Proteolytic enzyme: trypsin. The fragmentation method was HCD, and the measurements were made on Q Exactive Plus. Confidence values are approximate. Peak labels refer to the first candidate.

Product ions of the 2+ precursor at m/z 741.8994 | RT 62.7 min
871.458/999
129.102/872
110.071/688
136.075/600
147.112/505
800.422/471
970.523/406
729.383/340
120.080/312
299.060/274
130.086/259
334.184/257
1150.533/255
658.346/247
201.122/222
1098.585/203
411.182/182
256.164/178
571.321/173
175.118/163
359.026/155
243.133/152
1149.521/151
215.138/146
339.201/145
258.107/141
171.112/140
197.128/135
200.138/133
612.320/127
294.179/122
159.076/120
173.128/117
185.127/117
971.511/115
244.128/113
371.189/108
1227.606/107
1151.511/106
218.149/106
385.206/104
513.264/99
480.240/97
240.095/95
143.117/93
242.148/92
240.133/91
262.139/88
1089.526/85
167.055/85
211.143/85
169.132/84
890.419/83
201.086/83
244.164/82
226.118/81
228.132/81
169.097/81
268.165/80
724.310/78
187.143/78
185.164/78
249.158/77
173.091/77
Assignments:
175.118	y(1)
242.148	int VAA
256.164	b(3)
371.189	int IEQ
385.206	b(4)
513.264	b(5)
571.321	y(5)
658.346	y(6)
729.383	y(7)
800.422	y(8)
871.458	y(9)
970.523	y(10)
1098.585	y(11)
Proposed peptide: AAIEQVAAASPEVAR, probability 0.99
Elemental formula: C63H107N19O22
Theoretical neutral mass: 1481.7838 Da
Precursor mass error: +0.3 ppm
Share of listed intensity explained: 29%
Measured neutral mass: 1481.784 Da